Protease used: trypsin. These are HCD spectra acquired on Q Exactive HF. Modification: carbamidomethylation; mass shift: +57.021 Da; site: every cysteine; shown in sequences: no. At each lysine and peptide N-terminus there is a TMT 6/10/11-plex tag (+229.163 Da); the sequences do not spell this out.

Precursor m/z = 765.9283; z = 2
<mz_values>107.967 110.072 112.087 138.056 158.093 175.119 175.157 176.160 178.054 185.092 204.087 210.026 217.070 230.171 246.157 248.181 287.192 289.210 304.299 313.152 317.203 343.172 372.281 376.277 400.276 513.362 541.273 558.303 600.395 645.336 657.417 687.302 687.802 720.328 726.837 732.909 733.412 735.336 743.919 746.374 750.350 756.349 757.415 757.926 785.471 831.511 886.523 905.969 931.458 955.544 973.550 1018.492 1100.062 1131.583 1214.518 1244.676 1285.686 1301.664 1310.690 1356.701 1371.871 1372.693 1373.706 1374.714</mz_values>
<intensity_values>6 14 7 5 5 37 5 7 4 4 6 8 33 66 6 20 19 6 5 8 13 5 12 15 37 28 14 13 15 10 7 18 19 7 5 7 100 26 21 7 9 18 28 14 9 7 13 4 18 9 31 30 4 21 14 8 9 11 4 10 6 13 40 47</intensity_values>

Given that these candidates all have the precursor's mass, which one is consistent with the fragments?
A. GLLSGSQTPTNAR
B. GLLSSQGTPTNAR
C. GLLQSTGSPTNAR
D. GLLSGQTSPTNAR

The answer is D. Matched b and y ions: 14 for A, 13 for B, 13 for C and 18 for D.

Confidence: 99%
Matched peaks: [(230.171, "tag ion"), (175.119, "y1"), (400.276, "b2"), (973.550, "b8"), (1018.492, "y10"), (757.415, "parent-NH3(2+)"), (513.362, "b3"), (1131.583, "y11"), (287.192, "b1"), (931.458, "y9"), (600.395, "b4"), (541.273, "y5-NH3"), (886.523, "b7"), (558.303, "y5"), (372.281, "a2"), (645.336, "y6"), (785.471, "b6"), (1285.686, "b11"), (955.544, "b8-H2O"), (1244.676, "y12"), (313.152, "int PTN"), (746.374, "y7"), (657.417, "b5"), (112.087, "R-NH3 immonium"), (246.157, "y2"), (343.172, "y3-NH3"), (158.093, "y1-NH3")]